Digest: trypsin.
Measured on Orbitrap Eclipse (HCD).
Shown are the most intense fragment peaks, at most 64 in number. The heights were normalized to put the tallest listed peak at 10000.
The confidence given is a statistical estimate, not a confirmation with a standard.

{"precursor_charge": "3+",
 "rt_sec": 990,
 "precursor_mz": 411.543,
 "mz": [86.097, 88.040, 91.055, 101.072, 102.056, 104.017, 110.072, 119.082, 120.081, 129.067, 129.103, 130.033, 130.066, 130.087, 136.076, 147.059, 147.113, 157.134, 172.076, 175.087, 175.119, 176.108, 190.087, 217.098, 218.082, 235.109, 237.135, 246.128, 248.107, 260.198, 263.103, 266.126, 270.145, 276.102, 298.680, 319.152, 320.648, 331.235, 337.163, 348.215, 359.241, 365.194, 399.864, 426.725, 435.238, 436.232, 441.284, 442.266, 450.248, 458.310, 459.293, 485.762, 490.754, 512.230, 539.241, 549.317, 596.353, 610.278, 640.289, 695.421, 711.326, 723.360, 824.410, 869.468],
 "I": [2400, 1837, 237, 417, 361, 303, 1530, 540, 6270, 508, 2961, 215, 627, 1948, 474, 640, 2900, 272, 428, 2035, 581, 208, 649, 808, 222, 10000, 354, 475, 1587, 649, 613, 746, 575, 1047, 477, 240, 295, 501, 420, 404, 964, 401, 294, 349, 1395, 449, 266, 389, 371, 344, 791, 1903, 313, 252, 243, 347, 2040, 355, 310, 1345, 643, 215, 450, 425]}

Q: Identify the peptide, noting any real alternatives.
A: DFTC[Propionamide]VHQALK (prob. 90%)

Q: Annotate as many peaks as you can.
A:
235.109 a2
120.081 immonium F
129.103 y1-H2O
147.113 y1
86.097 immonium L/I
596.353 y5
130.087 y1-NH3
485.762 y8^2+
88.040 a1
248.107 int(TC[Propionamide]-CO)
110.072 immonium H
435.238 y7^2+
695.421 y6
276.102 int(TC[Propionamide])
459.293 y4
266.126 int(HQ)
260.198 y2
263.103 b2
331.235 y3
298.680 y5^2+
436.232 int(VHQA)
869.468 y7
337.163 int(HQA)
101.072 immonium Q
348.215 y6^2+
365.194 int(VHQ)
442.266 y4-NH3
450.248 int(HQAL)
237.135 int(VH)
426.725 y7-NH3^2+
441.284 y4-H2O
512.230 int(TC[Propionamide]VH)
539.241 int(C[Propionamide]VHQ)

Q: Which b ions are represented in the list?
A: b2.